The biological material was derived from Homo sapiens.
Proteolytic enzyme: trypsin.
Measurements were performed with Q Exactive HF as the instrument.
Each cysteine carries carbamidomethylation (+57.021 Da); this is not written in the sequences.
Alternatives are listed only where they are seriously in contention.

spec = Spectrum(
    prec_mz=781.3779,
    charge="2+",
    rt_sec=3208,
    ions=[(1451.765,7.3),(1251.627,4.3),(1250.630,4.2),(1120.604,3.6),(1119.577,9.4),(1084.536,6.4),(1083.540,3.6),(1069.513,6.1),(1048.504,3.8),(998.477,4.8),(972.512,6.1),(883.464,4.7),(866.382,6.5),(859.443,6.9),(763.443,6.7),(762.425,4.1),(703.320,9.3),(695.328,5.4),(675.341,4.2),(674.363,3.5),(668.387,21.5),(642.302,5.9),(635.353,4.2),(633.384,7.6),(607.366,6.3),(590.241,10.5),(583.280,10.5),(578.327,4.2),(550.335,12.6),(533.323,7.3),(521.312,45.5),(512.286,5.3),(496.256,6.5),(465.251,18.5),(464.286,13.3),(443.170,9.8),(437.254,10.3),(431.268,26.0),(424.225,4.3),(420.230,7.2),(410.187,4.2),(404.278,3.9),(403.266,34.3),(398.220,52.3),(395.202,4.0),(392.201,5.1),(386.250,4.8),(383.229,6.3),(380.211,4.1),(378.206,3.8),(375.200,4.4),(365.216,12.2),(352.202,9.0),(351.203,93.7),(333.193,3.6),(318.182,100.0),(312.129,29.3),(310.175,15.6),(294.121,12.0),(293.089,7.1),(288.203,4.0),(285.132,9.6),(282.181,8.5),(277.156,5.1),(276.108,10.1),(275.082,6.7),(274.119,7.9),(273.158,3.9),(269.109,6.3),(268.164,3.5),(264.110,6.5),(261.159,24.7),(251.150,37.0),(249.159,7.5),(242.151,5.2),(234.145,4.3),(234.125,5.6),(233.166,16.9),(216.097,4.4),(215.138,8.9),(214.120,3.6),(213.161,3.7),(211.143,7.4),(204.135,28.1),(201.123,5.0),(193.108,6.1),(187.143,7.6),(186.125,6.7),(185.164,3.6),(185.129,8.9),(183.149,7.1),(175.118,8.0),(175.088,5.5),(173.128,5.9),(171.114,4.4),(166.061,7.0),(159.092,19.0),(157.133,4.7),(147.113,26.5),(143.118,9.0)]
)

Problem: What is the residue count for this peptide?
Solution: Residue count: 12.

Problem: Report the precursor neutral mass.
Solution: 1560.741 Da, where the mass equals 2 times (m/z − 1.00728).

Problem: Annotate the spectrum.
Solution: 147.113 -> y1+, 159.092 -> imm. W, 294.121 -> b3-H2O+, 310.175 -> y2+, 312.129 -> b3+, 443.170 -> b4+, 496.256 -> y3+, 583.280 -> y4+, 590.241 -> b5+, 703.320 -> b6+, 859.443 -> y6+, 866.382 -> b7+, 972.512 -> y7+, 1048.504 -> b9-H2O+, 1119.577 -> y8+, 1250.630 -> y9+, 1251.627 -> y9+ M+1

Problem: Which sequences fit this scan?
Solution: SSHMFIYISWYK (prob. 99%)

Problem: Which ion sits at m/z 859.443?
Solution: The ion y6+ gives the peak at m/z 859.443; it corresponds to the last 6 residues (YISWYK), charge 1+.

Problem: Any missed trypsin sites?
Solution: No, none.